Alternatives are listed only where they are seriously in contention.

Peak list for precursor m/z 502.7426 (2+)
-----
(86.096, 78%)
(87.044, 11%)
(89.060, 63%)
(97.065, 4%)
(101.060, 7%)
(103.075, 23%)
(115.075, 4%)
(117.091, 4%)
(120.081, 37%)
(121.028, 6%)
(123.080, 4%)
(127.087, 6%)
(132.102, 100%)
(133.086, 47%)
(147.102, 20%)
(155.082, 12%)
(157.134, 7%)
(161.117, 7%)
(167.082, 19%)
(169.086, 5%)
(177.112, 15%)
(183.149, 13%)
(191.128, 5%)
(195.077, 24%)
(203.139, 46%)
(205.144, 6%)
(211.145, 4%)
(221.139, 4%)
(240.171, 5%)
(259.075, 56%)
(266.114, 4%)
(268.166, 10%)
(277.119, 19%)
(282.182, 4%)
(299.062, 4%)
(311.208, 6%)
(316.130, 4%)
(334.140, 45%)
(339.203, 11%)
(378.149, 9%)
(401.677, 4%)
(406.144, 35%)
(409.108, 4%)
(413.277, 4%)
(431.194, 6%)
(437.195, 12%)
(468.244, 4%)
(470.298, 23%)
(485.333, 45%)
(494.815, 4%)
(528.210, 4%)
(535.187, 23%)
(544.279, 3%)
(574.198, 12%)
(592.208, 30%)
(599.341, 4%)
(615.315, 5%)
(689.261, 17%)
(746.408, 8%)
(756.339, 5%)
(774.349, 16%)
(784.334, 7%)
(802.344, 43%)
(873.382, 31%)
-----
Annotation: y1 = 132.102, imm(L/I) = 86.096, b2 = 259.075, y2 = 203.139, int(FEG) = 334.140, b7 = 802.344, imm(F) = 120.081, b3 = 406.144, b8 = 873.382, b5 = 592.208, b2-CH4SO = 195.077, y5 = 470.298, b4 = 535.187, int(FE) = 277.119, b6 = 689.261, a7 = 774.349, int(PL-CO) = 183.149, int(GP) = 155.082, b5-H2O = 574.198, int(GPLA) = 339.203, int(GPL) = 268.166, a3 = 378.149, y7 = 746.408, b7-H2O = 784.334, int(FEGP) = 431.194, int(GP-CO) = 127.087, int(FEG-H2O) = 316.130, int(PL) = 211.145, b5-CH4SO = 528.210, y6 = 599.341, int(PLA) = 282.182, y4 = 413.277
Matches:
1) (-17.03)-QM(+15.99)FEGPLAL (0.99)
Modifications: cyclisation to pyroglutamate on the N-terminus and oxidation on M2; Elemental formula: C46H69N9O14S; Precursor error: +2.2 ppm; Matched intensity: 67%; Cleavages seen: 7 of 8; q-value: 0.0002; Source protein: Threonylcarbamoyl-AMP synthase (YRDC, Q86U90); Taxon: Homo sapiens; Order not shown by the fragments: Q1-M2

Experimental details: The sample was taken from Homo sapiens. The sample: run type: fraction series; strain: SK-N-MC expressing HLA-A*02:01; material: cells; health: Ewing sarcoma; treatment: interferon gamma; dose: 100 IU/mL; time: 24 h; extract: HLA class I peptides (bb7.2 immunoprecipitation); fraction: 2. Peptides analyzed as is, no protease digest. Acquisition: HCD on Orbitrap Fusion.